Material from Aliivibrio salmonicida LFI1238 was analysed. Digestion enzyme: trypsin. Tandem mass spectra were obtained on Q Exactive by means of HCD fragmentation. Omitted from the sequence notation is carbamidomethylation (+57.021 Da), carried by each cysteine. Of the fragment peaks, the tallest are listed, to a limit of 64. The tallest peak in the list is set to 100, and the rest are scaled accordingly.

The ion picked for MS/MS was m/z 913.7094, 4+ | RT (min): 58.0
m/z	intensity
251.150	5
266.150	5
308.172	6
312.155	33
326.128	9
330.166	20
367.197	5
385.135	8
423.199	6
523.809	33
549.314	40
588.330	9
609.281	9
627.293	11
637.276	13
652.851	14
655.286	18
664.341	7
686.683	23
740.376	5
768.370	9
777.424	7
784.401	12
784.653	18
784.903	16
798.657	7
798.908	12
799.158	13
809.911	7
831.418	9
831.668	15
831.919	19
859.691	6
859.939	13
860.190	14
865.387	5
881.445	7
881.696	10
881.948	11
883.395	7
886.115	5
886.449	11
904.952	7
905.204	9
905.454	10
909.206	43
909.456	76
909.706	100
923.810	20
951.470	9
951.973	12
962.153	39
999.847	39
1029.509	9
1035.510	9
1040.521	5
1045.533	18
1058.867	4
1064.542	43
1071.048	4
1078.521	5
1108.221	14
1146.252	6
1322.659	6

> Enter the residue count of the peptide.
Length: 31 residues.

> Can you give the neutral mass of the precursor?
Neutral mass: 3650.808 Da; formula: (m/z − 1.00728) × 4.

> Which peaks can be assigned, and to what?
- 549.314: y4
- 664.341: y5 +D
- 777.424: y6 +L
- 523.809: y8(2+) +LR
- 588.330: y9(2+) +E
- 652.851: y10(2+) +E
- 809.911: y13(2+) +NAE
- 951.470: y16(2+) +GPE
- 686.683: y17(3+) +R
- 886.115: y22(3+)
- 923.810: y23(3+) +I
- 962.153: y24(3+) +D
- 999.847: y25(3+) +I
- 1045.533: y26(3+) +H
- 1064.542: y27(3+) +G
- 1108.221: y28(3+) +M
- 831.418: y28(4+)
- 859.691: y29(4+) +L
- 881.445: y30(4+) +S
- 330.166: b3 +ESL
- 655.286: b6 +MGH
- 768.370: b7 +I
- 883.395: b8 +D
- 627.293: b11(2+) +IQE
- 740.376: b13(2+) +LI
- 1078.521: y18-NH3(2+)
- 312.155: b3-H2O
- 637.276: b6-H2O
- 865.387: b8-H2O
- 909.206: precursor-H2O(4+)
- 909.456: precursor-NH3(4+)
- 251.150: int HI
- 308.172: int GHI
- 326.128: int MGH
- 423.199: int GHID
- 831.668: y28(4+) M+1
- 831.919: y28(4+) M+2
- 859.939: y29(4+) M+1
- 860.190: y29(4+) M+2
- 881.696: y30(4+) M+1
- 881.948: y30(4+) M+2
- 886.449: y22(3+) M+1
- 909.706: precursor-NH3(4+) M+1
- 951.973: y16(2+) M+1

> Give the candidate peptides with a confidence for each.
ESLMGHIDIQELIDRGPENAEEELRLDIFNR
Estimated probability: 99%